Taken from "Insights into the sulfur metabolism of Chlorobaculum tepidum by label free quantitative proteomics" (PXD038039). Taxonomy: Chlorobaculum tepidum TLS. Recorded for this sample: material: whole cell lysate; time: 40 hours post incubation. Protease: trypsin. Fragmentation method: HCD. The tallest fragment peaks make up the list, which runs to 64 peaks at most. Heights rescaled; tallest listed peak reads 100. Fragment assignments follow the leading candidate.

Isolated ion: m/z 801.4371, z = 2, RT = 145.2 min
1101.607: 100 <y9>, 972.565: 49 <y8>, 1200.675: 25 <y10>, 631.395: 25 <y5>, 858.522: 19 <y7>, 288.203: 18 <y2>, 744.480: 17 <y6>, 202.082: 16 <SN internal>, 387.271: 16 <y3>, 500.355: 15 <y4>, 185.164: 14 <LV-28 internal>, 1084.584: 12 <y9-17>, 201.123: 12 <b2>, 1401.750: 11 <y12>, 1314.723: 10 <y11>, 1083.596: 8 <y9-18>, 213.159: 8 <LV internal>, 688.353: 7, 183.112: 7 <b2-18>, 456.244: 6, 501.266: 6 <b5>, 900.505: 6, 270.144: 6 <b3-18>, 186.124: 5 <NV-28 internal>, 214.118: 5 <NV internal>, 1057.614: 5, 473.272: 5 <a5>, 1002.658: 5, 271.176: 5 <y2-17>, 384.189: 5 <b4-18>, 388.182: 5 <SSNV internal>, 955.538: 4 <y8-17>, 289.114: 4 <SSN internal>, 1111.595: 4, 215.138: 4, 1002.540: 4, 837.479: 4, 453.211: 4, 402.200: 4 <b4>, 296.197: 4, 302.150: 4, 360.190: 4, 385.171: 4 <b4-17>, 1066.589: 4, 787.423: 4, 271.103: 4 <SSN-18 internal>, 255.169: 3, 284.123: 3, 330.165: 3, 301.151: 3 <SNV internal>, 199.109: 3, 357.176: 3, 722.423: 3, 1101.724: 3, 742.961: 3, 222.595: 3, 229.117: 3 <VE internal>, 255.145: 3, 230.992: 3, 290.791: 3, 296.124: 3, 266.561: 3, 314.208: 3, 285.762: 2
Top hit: LSSNVENNLMLVIR (prob. 99%)
Modified residues: none | Calculated mass: 1600.8607 Da | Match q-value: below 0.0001 | Protein match: Transcriptional regulator, putative (CT0903, Q8KDZ1) | Species: Chlorobaculum tepidum | Residues the ladder does not order: L1-S2, I13-R14